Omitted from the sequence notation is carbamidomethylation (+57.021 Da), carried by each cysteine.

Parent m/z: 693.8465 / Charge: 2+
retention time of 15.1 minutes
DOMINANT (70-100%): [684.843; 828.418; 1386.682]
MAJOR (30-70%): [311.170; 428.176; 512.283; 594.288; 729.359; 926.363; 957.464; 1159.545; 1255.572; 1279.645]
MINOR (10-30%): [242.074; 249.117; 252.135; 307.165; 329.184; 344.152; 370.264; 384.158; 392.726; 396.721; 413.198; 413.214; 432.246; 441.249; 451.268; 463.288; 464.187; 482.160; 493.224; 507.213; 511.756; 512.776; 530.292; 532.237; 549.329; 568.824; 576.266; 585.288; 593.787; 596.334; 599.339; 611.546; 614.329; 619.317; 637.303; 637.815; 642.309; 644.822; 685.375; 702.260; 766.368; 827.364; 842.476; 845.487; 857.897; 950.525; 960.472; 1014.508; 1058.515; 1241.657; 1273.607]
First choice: ISQTEVDYLYR [near certain]
PTMs: none
Monoisotopic mass: 1385.6827 Da
Mass error: -3.1 ppm
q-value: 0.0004
From protein: Sphingoid long-chain base transporter RSB1 (RSB1, Q08417)
Measured neutral mass: 1385.678 Da
Assignments:
ion	m/z
b3-H2O	311.17
b3	329.18
b4-NH3	413.20
y3	451.27
y9-NH3 2+	585.29
y9 2+	593.79
y4	614.33
y10 2+	637.30
p-H2O 2+	684.84
y5	729.36
y6	828.42
y7	957.46
y8	1058.52
y10-H2O	1255.57
y10	1273.61
p	1386.68

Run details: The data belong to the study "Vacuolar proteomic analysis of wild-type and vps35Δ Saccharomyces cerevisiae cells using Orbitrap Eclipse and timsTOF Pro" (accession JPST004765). organism=Saccharomyces cerevisiae. Sample details: strain: BY4741; material: isolated vacuoles; genotype: wild type; time: stationary phase. The peptides result from digestion with trypsin.